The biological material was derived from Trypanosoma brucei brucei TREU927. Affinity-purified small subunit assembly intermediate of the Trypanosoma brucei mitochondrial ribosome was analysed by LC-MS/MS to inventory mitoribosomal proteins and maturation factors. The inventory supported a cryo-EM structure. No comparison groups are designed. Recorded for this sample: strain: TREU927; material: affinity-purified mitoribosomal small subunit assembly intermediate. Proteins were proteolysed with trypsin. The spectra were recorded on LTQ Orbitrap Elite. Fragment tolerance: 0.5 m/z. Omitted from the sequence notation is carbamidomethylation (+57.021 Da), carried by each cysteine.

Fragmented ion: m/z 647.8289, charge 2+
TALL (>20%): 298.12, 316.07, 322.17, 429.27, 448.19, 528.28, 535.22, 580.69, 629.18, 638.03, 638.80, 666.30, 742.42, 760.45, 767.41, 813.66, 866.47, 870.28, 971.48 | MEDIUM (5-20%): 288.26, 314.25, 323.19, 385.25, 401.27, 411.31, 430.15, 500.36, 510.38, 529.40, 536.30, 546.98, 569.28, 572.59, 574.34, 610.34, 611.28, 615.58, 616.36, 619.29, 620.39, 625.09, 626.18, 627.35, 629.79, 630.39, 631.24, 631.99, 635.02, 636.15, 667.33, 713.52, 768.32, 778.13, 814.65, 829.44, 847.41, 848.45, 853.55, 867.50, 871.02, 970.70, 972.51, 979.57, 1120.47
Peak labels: 288.26 [y2]; 448.19 [y3]; 535.22 [y4]; 666.30 [y5]; 767.41 [y6]; 866.47 [y7]; 979.57 [y8]; 546.98 [y9++]; 316.07 [b3]; 429.27 [b4]; 528.28 [b5]; 629.18 [b6]; 760.45 [b7]; 847.41 [b8]; 1120.47 [b10]; 298.12 [b3-H2O]; 411.31 [b4-H2O]; 510.38 [b5-H2O]; 611.28 [b6-H2O]; 742.42 [b7-H2O]; 829.44 [b8-H2O]; 401.27 [a4]; 500.36 [a5]; 529.40 [b5 isotope]; 536.30 [y4 isotope]; 667.33 [y5 isotope]; 768.32 [y6 isotope]; 867.50 [y7 isotope]
Possible peptides:
1) DSLIVTMSCLR (99%)
Mods: only the fixed ones
Elemental formula: C53H95N15O18S2
Monoisotopic mass: 1293.6421 Da
Mass error: +0.9 ppm
Protein match: Uncharacterized protein (Tb11.55.0016, Q386Z1)
Species: Trypanosoma brucei
Measured neutral mass: 1293.643 Da
Order not fixed by the main ion series: D1-S2